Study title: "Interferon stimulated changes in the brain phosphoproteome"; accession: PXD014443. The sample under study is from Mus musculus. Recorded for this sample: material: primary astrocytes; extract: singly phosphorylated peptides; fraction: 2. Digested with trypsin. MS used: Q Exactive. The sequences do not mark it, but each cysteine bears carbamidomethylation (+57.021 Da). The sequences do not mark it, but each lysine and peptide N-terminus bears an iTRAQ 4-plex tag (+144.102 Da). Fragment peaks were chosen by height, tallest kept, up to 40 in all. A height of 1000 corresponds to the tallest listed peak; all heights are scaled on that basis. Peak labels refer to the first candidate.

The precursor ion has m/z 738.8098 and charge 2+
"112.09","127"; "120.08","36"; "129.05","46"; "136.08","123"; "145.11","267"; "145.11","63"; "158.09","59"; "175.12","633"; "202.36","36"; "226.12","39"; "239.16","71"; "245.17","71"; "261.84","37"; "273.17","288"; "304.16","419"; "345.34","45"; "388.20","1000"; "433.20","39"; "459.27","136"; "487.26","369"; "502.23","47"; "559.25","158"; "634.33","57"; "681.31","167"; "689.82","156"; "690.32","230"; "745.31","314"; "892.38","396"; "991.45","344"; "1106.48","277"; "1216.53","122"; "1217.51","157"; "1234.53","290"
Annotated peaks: y1 at 175.12, y2 at 304.16, y3 at 433.20, b1 at 273.17, b2 at 388.20, b3 at 487.26, b4 at 634.33, y1-NH3 at 158.09, y4-H3PO4 at 502.23, y5-H3PO4 at 559.25, y7-H3PO4 at 745.31, y8-H3PO4 at 892.38, y9-H3PO4 at 991.45, y10-H3PO4 at 1106.48, a1 at 245.17, a3 at 459.27, precursor-H3PO4++ at 689.82, Imm-R-NH3 at 112.09, Imm-F at 120.08, intact tag at 145.11, precursor-H3PO4++ M+1 at 690.32
Top candidate: QDVFGEGS(ph)EER - near certain, 99%
Modifications: phosphorylation on S8
Elemental formula: C55[13C]3H90N16[15N]O26P
Calculated monoisotopic mass: 1475.6052 Da
Species: Mus musculus
Residues whose order the peaks leave open: G5-S8